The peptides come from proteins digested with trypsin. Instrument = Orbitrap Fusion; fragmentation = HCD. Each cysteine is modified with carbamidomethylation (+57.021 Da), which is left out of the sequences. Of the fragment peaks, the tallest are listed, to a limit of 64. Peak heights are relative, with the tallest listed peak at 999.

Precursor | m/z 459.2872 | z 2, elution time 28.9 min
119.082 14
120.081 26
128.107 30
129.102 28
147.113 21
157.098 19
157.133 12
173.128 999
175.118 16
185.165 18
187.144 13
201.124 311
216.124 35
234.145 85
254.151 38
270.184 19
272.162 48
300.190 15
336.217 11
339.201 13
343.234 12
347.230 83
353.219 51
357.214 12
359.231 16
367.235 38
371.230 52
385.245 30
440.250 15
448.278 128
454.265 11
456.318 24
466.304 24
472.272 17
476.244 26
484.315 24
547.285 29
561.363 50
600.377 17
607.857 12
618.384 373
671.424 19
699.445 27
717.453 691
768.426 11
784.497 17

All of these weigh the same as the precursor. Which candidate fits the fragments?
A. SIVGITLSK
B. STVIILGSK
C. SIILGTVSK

It's A: SIVGITLSK.

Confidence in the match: confident, 99%
Peak assignments:
* 129.102 = y1-H2O
* 147.113 = y1
* 157.098 = int VG
* 173.128 = a2
* 201.124 = b2
* 234.145 = y2
* 254.151 = int GIT-H2O
* 270.184 = int IVG
* 272.162 = int GIT
* 300.190 = b3
* 339.201 = b4-H2O
* 347.230 = y3
* 357.214 = b4
* 359.231 = y7++
* 371.230 = int VGIT
* 385.245 = int GITL
* 448.278 = y4
* 561.363 = y5
* 600.377 = y6-H2O
* 618.384 = y6
* 699.445 = y7-H2O
* 717.453 = y7